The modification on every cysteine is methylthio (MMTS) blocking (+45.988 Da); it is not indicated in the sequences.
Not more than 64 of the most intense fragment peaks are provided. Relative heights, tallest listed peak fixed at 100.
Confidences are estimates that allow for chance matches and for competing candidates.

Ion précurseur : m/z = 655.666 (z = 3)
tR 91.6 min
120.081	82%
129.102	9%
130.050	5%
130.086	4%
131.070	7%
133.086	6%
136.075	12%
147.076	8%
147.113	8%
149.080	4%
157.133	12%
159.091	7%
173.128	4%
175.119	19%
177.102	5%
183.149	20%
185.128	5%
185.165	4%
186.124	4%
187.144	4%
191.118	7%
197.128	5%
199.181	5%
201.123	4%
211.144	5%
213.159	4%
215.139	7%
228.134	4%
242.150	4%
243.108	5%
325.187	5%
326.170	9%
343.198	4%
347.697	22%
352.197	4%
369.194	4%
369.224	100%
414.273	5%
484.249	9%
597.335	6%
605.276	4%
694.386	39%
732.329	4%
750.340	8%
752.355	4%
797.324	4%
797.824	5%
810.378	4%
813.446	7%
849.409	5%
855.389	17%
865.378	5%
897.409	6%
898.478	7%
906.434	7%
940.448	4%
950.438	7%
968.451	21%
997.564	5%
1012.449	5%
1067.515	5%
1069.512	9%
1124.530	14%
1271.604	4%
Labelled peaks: 175.119 -> y1 +R, 369.224 -> y3 +PP, 484.249 -> y4 +D, 597.335 -> y5 +I, 694.386 -> y6 +P, 347.697 -> y6^2, 898.478 -> y8 +GF, 810.378 -> b7, 897.409 -> b8 +S, 968.451 -> b9 +A, 1067.515 -> b10 +V, 1124.530 -> b11 +G, 1271.604 -> b12 +F, 352.197 -> y3-NH3, 950.438 -> b9-H2O, 191.118 -> a2, 940.448 -> a9, 183.149 -> int(PL-CO), 211.144 -> int(PL), 228.134 -> int(AVG), 326.170 -> int(PID), 120.081 -> immonium F
Rank 1: FAPLHEDSAVGFPIDPPR
Confidence: 0.99
Close rivals: none
Monoisotopic mass: 1963.9792 Da
Share of listed intensity explained: 62%
Bonds covered: 10 of 17
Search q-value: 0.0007

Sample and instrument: The sample material stems from Marchantia polymorpha. Digestion protease: trypsin. Mass spectrometer: Orbitrap Exploris 480. Fragmentation method: HCD.